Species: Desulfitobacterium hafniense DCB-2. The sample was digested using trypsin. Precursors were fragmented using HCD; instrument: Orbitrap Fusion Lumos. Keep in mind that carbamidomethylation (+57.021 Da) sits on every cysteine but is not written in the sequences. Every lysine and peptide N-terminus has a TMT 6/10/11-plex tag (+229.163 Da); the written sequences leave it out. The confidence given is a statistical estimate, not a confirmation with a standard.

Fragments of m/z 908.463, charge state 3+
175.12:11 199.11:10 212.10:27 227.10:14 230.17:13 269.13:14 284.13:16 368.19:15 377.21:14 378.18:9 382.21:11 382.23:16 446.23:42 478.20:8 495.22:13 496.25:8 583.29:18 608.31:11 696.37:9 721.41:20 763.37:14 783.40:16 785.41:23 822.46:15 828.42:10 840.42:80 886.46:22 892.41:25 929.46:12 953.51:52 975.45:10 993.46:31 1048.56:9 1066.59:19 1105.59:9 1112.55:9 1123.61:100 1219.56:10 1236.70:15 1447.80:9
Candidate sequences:
1. M[Oxidation]CP[Oxidation]IETPEGPNIGLIGSLSTYGR (75%)
Precursor neutral mass: 2722.367 Da
Fragment matches: 1123.61 y11; 840.42 y8; 953.51 y9; 993.46 b6; 212.10 PN internal; 892.41 b5; 1066.59 y10; 583.29 y5; 284.13 PEG internal; 783.40 y7; 1236.70 y12; 763.37 b4; 269.13 GPN internal; 377.21 b1; 227.10 PE internal; 230.17 tag ion; 495.22 PEGPN internal; 929.46 b6-CH4SO; 608.31 PEGPNI internal; 175.12 y1; 382.21 GPNI internal; 828.42 b5-CH4SO; 1219.56 b8; 199.11 TP internal; 975.45 b6-H2O; 1447.80 y14; 696.37 y6; 1105.59 y11-H2O; 378.18 y3-NH3; 496.25 y4